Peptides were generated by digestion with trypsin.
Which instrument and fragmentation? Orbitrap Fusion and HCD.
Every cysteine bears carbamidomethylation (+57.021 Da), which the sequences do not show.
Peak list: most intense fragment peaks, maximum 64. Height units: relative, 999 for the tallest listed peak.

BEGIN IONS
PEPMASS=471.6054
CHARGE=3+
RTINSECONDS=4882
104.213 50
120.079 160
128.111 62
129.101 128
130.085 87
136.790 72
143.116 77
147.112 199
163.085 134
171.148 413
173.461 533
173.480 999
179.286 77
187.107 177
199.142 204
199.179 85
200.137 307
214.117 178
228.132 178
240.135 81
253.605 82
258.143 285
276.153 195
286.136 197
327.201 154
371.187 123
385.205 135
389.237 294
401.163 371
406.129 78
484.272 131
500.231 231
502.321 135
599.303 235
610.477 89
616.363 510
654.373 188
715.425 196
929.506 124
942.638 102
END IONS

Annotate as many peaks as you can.
147.112 [y1 +K]; 276.153 [y2 +E]; 389.237 [y3 +I]; 502.321 [y4 +I]; 616.363 [y5 +N]; 715.425 [y6 +V]; 199.142 [b2 +VV]; 371.187 [b4 +DG]; 484.272 [b5 +I]; 599.303 [b6 +D]; 129.101 [y1-H2O]; 130.085 [y1-NH3]; 258.143 [y2-H2O]; 171.148 [a2]; 286.136 [int. DGI]; 327.201 [int. VNI]; 385.205 [int. VDGI]; 401.163 [int. DGID]

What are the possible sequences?
VVDGIDVVNIIEK (confidence 99%)

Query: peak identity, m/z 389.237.
m/z 389.237: y3, the last 3 residues (IEK), charge 1+.